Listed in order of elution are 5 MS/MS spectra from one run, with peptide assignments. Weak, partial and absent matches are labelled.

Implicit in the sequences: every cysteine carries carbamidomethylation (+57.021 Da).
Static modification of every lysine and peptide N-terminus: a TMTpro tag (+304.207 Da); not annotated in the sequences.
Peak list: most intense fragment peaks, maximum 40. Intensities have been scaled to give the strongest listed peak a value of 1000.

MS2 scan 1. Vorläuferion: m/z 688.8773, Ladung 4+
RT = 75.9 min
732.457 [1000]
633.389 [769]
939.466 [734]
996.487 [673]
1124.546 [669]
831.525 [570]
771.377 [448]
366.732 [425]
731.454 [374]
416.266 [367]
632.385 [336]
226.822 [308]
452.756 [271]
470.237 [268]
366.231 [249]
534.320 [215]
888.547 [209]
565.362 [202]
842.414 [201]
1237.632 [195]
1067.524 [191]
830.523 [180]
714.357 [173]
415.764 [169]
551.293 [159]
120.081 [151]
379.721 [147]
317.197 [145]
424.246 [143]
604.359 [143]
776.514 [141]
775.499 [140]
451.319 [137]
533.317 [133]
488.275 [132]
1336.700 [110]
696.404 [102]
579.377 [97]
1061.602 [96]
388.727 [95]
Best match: S[+27.9949]LATAAGAVAGGVAGQGVQSAMNK (about even, 40%)
Fragment annotation: {"y1": 451.32, "b2": 533.32, "y2": 565.36, "b3": 604.36, "y3": 696.40}

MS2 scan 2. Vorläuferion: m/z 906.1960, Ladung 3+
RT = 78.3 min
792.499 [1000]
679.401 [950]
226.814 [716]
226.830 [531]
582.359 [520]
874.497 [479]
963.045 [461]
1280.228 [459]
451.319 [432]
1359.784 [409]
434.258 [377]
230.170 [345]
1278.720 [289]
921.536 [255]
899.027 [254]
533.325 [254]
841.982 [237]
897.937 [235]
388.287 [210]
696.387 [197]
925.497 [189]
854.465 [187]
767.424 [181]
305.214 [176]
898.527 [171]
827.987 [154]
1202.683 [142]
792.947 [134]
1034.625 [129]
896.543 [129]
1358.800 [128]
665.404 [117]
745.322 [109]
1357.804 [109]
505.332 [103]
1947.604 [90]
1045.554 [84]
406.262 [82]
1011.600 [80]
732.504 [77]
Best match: EVYASAKPT[+27.9949]VLEPIMK (highly likely, 85%)
Modifications: formylation on T9
Fragment annotation: {"tag ion": 305.21, "a1": 406.26, "b1": 434.26, "y1": 451.32, "a2": 505.33, "b2": 533.33, "y2": 582.36, "b7++": 679.40, "b3": 696.39, "b4": 767.42, "y4": 792.50, "b10++": 841.98, "b5": 854.47, "y10++": 896.54, "b11++": 898.53, "b11++ isotope": 899.03, "y5": 921.54, "b6": 925.50, "b12++": 963.05, "y6": 1034.63, "b7": 1357.80, "b7 isotope": 1358.80, "y9": 1359.78}

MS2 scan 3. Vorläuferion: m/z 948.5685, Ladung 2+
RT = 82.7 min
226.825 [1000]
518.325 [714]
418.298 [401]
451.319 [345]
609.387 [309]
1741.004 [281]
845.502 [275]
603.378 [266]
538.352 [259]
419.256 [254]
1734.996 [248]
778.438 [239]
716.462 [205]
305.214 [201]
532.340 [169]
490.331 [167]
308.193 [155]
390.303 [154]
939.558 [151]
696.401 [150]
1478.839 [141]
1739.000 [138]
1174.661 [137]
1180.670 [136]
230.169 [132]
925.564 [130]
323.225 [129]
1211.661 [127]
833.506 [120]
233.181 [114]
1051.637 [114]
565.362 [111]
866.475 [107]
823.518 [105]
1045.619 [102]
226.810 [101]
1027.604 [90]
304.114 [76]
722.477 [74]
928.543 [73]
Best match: INALETVT[+27.9949]IASK (highly likely, 90%)
Modifications: formylation on T8
Fragment annotation: {"tag ion": 305.21, "a1": 390.30, "b1": 418.30, "y1": 451.32, "b2": 532.34, "y2": 538.35, "b3": 603.38, "y3": 609.39, "b4": 716.46, "y4": 722.48, "y5-H2O": 833.51, "b5": 845.50, "b6-H2O": 928.54, "p-H2O++": 939.56, "b7-H2O": 1027.60, "b7": 1045.62, "y7": 1051.64, "b8": 1174.66, "y8": 1180.67, "y11": 1478.84}

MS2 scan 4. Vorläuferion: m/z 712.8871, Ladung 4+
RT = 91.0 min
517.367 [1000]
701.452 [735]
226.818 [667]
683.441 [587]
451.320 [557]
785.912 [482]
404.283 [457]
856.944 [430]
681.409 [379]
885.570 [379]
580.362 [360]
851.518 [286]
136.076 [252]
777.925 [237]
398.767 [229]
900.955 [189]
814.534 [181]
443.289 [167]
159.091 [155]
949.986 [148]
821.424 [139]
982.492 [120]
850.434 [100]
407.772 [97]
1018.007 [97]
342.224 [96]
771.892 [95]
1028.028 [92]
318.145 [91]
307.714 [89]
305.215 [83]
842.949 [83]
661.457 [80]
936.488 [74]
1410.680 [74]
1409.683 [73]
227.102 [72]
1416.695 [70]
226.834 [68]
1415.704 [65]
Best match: VIPSIAYTEPEVAWVGLTEK + a calcium ion in place of two protons (+37.947 Da) (site open) (highly likely, 90%)
Fragment annotation: {"imm Y": 136.08, "imm W": 159.09, "int. EP": 227.10, "tag ion": 305.22, "b1": 404.28, "y1": 451.32, "b2": 517.37, "y2": 580.36, "y3": 681.41, "b4-H2O": 683.44, "b4": 701.45, "y11++": 785.91, "b5": 814.53, "y12++": 850.43, "y5": 851.52, "b6": 885.57, "y13++": 900.96, "y14++": 982.49, "y15++": 1018.01}

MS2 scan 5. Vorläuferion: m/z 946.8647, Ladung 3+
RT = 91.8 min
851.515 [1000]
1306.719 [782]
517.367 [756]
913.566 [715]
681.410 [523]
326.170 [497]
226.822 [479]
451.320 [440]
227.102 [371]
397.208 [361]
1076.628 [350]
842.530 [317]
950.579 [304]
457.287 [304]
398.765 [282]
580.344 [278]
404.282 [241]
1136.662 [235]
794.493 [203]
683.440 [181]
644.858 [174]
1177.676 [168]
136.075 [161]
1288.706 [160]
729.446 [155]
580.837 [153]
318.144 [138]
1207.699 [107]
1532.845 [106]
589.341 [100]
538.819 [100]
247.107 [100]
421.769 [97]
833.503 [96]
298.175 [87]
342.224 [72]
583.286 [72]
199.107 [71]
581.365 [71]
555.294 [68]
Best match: VIPS[+27.9949]IAYTEPEVAWVGLTEK (highly likely, 85%)
Modifications: formylation on S4
Fragment annotation: {"imm Y": 136.08, "int. EP-CO": 199.11, "int. EP": 227.10, "int. IPS[+27.9949]": 326.17, "int. PS[+27.9949]IA": 397.21, "b1": 404.28, "y1": 451.32, "b2": 517.37, "int. PEVAW": 583.29, "y3": 681.41, "b4": 729.45, "y4": 794.49, "y5-H2O": 833.50, "b5": 842.53, "y5": 851.52, "b6": 913.57, "y6": 950.58, "b7": 1076.63, "y7": 1136.66, "b8": 1177.68, "y8": 1207.70, "b9-H2O": 1288.71, "b9": 1306.72}

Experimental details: The protease used was trypsin. These spectra were measured on Orbitrap Fusion Lumos.